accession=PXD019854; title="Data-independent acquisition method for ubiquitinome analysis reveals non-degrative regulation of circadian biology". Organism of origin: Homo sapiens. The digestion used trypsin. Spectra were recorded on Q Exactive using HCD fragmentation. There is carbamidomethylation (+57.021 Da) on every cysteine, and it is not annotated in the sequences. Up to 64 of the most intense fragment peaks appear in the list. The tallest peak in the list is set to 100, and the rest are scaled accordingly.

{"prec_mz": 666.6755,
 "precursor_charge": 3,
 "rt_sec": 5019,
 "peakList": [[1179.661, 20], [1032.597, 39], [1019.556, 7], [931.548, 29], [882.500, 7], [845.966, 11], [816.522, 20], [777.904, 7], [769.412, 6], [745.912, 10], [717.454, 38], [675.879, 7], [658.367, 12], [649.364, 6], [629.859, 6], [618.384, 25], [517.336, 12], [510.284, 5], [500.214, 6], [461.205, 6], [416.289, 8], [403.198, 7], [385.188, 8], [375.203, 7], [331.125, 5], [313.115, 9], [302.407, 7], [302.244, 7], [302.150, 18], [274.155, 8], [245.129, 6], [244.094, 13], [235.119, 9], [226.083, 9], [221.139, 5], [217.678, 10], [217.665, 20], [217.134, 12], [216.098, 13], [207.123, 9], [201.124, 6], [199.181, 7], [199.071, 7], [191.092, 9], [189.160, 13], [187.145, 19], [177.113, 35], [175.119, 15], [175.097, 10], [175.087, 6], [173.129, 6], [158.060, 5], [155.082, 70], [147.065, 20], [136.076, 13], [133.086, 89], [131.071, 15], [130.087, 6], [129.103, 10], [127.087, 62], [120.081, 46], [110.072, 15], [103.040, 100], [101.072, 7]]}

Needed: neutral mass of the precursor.
Computed: 1997.005 Da. Method: (m/z − 1.00728) × 3.

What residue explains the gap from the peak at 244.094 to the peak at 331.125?
Taking the difference yields 87.031, in agreement with serine (S), residue mass 87.032.

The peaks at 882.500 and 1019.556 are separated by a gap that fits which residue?
With a residue mass of 137.059, histidine (H) matches the gap of 137.056.

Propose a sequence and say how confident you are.
NESLGM(+15.99)AFLHLCHLALR - 99%

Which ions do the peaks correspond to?
F immonium at 120.081 | H immonium at 110.072 | y1 at 175.119 | b2 at 244.094 | a2 at 216.098 | y13-64(2+) at 745.912 | b2-18 at 226.083 | b3-18 at 313.115 | y7 at 882.500 | y11(2+) at 675.879 | y8 at 1019.556 | y13(2+) at 777.904 | y6 at 769.412 | b3 at 331.125 | y8(2+) at 510.284

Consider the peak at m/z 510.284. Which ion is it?
That peak, m/z 510.284, is y8(2+): the last 8 residues (HLCHLALR), charge 2+.